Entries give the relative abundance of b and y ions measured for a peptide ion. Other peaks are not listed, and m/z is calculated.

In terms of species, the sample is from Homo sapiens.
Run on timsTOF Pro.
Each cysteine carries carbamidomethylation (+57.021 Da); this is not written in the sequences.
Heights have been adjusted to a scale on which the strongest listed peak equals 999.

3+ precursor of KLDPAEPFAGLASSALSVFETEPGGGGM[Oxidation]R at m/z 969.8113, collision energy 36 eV
605.8270 914 b12++
647.2930 524 y7
654.3457 244 b6
728.3776 804 b15++
776.3356 573 y8
784.9196 792 b16++
877.3832 390 y9
877.9698 451 b18++
898.4669 597 b8
969.5040 353 b9
1006.4258 122 y10
1016.0253 999 b20++
1131.0704 585 b22++
1153.4943 414 y11
1339.5947 146 y13

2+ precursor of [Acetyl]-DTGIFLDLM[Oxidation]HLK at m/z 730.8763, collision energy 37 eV
259.0925 445 b2
260.1969 369 y2
316.1139 999 b3
397.2558 353 y3
429.1980 260 b4
544.2912 218 y4
576.2664 479 b5
657.3752 252 y5
689.3505 243 b6
772.4022 520 y6
804.3774 176 b7
885.4863 831 y7
917.4615 101 b8
1032.5547 588 y8
1145.6387 92 y9
1202.6602 210 y10

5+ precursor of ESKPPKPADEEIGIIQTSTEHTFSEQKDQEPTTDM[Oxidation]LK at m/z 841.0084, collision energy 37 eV
411.2073 165 y7++
604.7933 743 b11++
661.3188 826 y11++
661.3353 503 b12++
689.8461 999 b13++
821.4073 413 y7
833.3854 380 y14++
906.9197 182 y15++
1025.9729 91 y17++
1208.5793 206 b11
1268.6320 405 b23++
1355.6293 446 y23++

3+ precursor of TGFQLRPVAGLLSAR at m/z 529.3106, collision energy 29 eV
246.1561 86 y2
306.1448 89 b3
333.1881 393 y3
352.1979 36 b6++
400.7243 113 b7++
434.2034 136 b4
446.2722 561 y4
450.2585 120 b8++
514.2878 149 b10++
520.3222 263 y10++
559.3562 146 y5
576.8642 589 y11++
616.3777 333 y6
640.8935 999 y12++
687.4148 247 y7
703.3886 223 b6
706.4064 81 b14++
714.4277 417 y13++
742.9384 484 y14++
786.4832 208 y8
883.5359 288 y9
899.5098 69 b8
970.5469 79 b9
1027.5684 72 b10
1140.6525 98 b11

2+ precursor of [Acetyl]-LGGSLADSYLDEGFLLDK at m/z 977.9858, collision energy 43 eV
213.1234 407 b2
270.1448 263 b3
357.1768 999 b4
375.2238 526 y3
470.2609 251 b5
488.3079 437 y4
541.2980 257 b6
656.3250 341 b7
692.3978 377 y6
743.3570 233 b8
821.4404 323 y7
906.4203 150 b9
936.4673 66 y8
1019.5044 138 b10
1049.5514 317 y9
1212.6146 203 y10
1299.6467 66 y11
1414.6737 72 y12
1485.7108 66 y13
1598.7948 126 y14